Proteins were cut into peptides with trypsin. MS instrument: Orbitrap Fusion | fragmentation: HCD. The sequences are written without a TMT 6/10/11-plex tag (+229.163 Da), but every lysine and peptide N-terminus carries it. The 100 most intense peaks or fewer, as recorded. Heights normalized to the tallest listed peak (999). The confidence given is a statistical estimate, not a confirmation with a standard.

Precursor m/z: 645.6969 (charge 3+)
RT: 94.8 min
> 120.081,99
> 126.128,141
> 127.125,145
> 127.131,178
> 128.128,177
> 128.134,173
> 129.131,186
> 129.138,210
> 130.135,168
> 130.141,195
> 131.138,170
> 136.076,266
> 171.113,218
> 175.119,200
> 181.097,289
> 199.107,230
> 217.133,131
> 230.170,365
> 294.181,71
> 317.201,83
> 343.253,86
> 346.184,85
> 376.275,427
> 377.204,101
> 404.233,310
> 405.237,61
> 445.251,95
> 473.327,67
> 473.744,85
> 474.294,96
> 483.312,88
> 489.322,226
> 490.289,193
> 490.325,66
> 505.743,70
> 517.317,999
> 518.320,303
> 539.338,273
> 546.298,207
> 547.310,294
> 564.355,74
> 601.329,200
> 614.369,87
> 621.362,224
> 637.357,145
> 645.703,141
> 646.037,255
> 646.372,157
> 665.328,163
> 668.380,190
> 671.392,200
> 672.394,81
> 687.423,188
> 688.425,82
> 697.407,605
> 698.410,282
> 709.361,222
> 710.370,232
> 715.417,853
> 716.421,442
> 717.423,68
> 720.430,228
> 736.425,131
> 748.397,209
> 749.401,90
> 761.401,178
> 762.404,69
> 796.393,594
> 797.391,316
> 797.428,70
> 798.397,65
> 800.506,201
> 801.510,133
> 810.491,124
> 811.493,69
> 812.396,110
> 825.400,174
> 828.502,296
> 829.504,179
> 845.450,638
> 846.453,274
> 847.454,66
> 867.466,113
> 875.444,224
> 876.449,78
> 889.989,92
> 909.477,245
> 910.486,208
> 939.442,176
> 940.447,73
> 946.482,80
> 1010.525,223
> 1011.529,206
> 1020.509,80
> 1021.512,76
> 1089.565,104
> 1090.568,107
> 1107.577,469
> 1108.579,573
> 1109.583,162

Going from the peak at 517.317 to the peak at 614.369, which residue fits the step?
A difference of 97.052 is observed; it matches proline (P), residue mass 97.053.

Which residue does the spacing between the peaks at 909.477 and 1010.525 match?
Delta = 101.048; match: threonine (T) (residue mass 101.048).

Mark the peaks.
175.12 y1, 346.18 y3, 445.25 y4, 546.30 y5, 709.36 y6, 796.39 y7, 909.48 y8, 1010.53 y9, 1107.58 y10, 317.20 b1, 404.23 b2, 517.32 b3, 614.37 b4, 715.42 b5, 828.50 b6, 1089.57 y10-H2O, 697.41 b5-H2O, 810.49 b6-H2O, 489.32 a3, 687.42 a5, 800.51 a6, 171.11 internal PT-CO, 181.10 internal PT-H2O, 199.11 internal PT, 136.08 imm(Y), 230.17 cleaved tag, 126.13 reporter, 127.13 reporter, 127.13 reporter, 128.13 reporter, 128.13 reporter, 129.13 reporter, 129.14 reporter, 130.14 reporter, 130.14 reporter, 131.14 reporter, 405.24 b2 M+1, 490.33 a3 M+1, 518.32 b3 M+1, 688.43 a5 M+1, 698.41 b5-H2O M+1, 716.42 b5 M+1, 717.42 b5 M+2, 797.39 y7 M+1, 798.40 y7 M+2, 801.51 a6 M+1, 811.49 b6-H2O M+1, 829.50 b6 M+1, 910.49 y8 M+1, 1011.53 y9 M+1, 1090.57 y10-H2O M+1, 1108.58 y10 M+1, 1109.58 y10 M+2

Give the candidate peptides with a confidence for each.
SSLPTIPTISYTVGNR (confidence 0.99)

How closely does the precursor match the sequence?
m/z calculated: 645.6965. Resulting error: +0.7 ppm.

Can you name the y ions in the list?
y1, y3, y4, y5, y6, y7, y8, y9 and y10.

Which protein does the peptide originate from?
Oxidation resistance protein 1 (mtd, A0A0B4K620), residues 319 to 334; number of other genes with the same peptide: 3.